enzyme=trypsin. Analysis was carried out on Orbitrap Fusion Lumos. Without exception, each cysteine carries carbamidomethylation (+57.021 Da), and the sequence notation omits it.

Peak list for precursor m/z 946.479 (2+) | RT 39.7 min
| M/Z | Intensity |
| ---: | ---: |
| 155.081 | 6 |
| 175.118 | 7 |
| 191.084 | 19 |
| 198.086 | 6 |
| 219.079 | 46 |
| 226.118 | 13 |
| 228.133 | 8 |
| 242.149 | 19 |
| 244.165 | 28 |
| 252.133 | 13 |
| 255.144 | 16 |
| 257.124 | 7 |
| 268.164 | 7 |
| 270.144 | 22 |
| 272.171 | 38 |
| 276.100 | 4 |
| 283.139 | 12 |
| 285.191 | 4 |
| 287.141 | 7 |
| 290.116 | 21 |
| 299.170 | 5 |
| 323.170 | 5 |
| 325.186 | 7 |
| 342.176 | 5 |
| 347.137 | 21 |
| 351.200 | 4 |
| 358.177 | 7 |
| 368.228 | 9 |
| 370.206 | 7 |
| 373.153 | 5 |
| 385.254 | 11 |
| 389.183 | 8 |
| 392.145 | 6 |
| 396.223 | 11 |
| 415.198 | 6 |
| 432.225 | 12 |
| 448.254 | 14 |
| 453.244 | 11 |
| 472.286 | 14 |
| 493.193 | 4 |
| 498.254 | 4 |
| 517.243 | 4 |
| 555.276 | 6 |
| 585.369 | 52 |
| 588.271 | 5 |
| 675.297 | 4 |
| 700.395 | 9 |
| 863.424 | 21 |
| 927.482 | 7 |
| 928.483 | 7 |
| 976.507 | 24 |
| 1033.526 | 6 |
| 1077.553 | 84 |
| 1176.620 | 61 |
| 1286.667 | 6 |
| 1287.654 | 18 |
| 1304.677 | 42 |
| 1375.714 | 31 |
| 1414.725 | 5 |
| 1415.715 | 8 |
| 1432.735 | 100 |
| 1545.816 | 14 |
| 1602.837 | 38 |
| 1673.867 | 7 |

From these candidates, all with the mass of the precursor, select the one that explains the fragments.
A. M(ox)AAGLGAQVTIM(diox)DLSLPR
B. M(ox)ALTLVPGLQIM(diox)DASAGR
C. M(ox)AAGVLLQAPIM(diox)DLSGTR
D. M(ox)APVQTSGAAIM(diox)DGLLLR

Answer: A

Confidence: 0.90
What each peak is: [(1432.735, "y13"), (1077.553, "y9"), (1176.620, "y10"), (585.369, "y5"), (219.079, "b2"), (1304.677, "y11"), (272.171, "y2"), (1602.837, "y15"), (1375.714, "y12"), (976.507, "y8"), (290.116, "b3"), (347.137, "b4"), (863.424, "y7"), (242.149, "int(AGL)"), (191.084, "a2"), (1287.654, "y11-NH3"), (255.144, "y2-NH3"), (472.286, "y4"), (1545.816, "y14"), (226.118, "b3-CH4SO"), (283.139, "b4-CH4SO"), (453.244, "b6-CH4SO"), (396.223, "b5-CH4SO"), (385.254, "y3"), (700.395, "y6"), (368.228, "y3-NH3"), (1415.715, "y13-NH3"), (228.133, "int(QV)"), (175.118, "y1"), (257.124, "int(GAQ)"), (1673.867, "y16"), (370.206, "int(LGAQ)"), (155.081, "b2-CH4SO"), (1286.667, "y11-H2O"), (392.145, "int(IM(diox)D)"), (588.271, "b7"), (1414.725, "y13-H2O"), (299.170, "int(AQV)"), (517.243, "b6"), (493.193, "int(TIM(diox)D)")]